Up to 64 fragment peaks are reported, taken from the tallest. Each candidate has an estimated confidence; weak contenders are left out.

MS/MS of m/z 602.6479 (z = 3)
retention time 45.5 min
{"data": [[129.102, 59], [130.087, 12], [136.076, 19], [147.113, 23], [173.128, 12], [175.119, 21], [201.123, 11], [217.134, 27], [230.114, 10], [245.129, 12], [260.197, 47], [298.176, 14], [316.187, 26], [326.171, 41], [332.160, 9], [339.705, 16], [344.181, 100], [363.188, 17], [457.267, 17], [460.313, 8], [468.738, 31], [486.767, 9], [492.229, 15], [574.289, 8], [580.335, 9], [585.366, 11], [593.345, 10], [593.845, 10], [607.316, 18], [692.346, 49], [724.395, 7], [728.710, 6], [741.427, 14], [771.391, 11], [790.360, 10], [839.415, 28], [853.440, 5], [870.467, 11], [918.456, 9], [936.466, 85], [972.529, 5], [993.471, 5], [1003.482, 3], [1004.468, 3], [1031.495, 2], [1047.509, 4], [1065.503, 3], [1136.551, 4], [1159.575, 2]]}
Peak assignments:
147.113 → y1+
363.188 → y3+
492.229 → y4+
692.346 → y6+
839.415 → y7+
936.466 → y8+
468.738 → y8++
1065.503 → y9+
1136.551 → y10+
741.427 → b7+
870.467 → b8+
129.102 → y1-H2O+
130.087 → y1-NH3+
918.456 → y8-H2O+
1047.509 → y9-H2O+
724.395 → b7-NH3+
853.440 → b8-NH3+
326.171 → internal LET-H2O
332.160 → internal PFS
344.181 → internal LET
574.289 → internal PFSLE
Assignment: VKNVTQAEPFSLETDK
Probability: 99%
Other contenders: -
Chemical formula: C79H128N20O28
Theoretical neutral mass: 1804.9207 Da
Mass error: +0.7 ppm
Explained intensity: 60%
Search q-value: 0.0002
From protein: Targeting protein for Xklp2 (Tpx2, A2APB8)
Protein's organism: Mus musculus
Observed mass: 1804.922 Da
Order taken from the database: V1-Q6, S11-L12, T14-D15

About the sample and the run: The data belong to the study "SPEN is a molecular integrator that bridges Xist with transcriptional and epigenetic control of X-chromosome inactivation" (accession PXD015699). Biological source: Mus musculus. Sample details: material: nuclear extract; extract: GFP-trap immunoprecipitate. Peptides were generated by digestion with trypsin. Tandem mass spectra were obtained on Q Exactive HF-X by means of HCD fragmentation.